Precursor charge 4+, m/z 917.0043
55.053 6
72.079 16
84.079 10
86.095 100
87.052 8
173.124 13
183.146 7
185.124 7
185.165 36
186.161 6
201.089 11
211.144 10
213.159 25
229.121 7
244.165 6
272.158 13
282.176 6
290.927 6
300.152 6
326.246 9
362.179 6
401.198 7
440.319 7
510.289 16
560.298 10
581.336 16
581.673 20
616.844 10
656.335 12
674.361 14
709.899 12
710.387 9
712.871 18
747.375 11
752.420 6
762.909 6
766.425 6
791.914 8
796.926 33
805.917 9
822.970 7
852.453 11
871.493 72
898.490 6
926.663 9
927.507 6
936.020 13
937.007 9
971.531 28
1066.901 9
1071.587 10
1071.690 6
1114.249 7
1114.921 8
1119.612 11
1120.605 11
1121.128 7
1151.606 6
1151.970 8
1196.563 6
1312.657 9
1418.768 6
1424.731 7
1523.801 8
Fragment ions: y(2) at 244.165; y(5) 2+ at 300.152; y(7) at 852.453; y(10) at 1119.612; y(11) 2+ at 616.844; y(12) 2+ at 674.361; y(13) at 1418.768; y(14) 2+ at 766.425; y(15) 2+ at 822.970; y(16) 2+ at 871.493; y(16) 3+ at 581.336; y(17) 2+ at 936.020; y(18) 2+ at 971.531; y(20) 2+ at 1071.587; y(21) 2+ at 1121.128; y(32) 3+ at 1151.606; b(2) at 213.159; b(3) at 326.246; b(12) 2+ at 656.335; b(13) at 1424.731; b(13) 2+ at 712.871; b(14) at 1523.801; b(15) 2+ at 805.917; y(17)-NH3 2+ at 927.507; b(9)-H2O at 898.490; b(15)-H2O 2+ at 796.926; a(2) at 185.165; int(PL) at 211.144; int(SIA) at 272.158; int(SIAE) at 401.198; int(PLLAD) at 510.289; immonium V at 72.079; immonium L/I at 86.095; y(16) 3+ isotope at 581.673
Interpretation: IVLAAYGVEHEELVSIAEPLLADLPAVPRPEEPK
Confidence: confident
Close rivals: none close
Chemical formula: C168H270N40O51; Share of listed intensity explained: 71%; Backbone bonds with an ion: 18 of 33; Source protein: Complex III subunit II (L484_005495, W9QJ01); Observed mass: 3663.988 Da; Order taken from the database: I1-V2, A4-E12, P25-V27, P28-R29, P30-E32, P33-K34

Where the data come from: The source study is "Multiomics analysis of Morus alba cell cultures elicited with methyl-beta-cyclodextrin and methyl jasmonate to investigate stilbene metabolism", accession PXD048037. The sample was obtained from Morus alba. Peptides were produced with trypsin as the protease. Spectra were recorded on 6550 iFunnel Q-TOF LC/MS using CID fragmentation.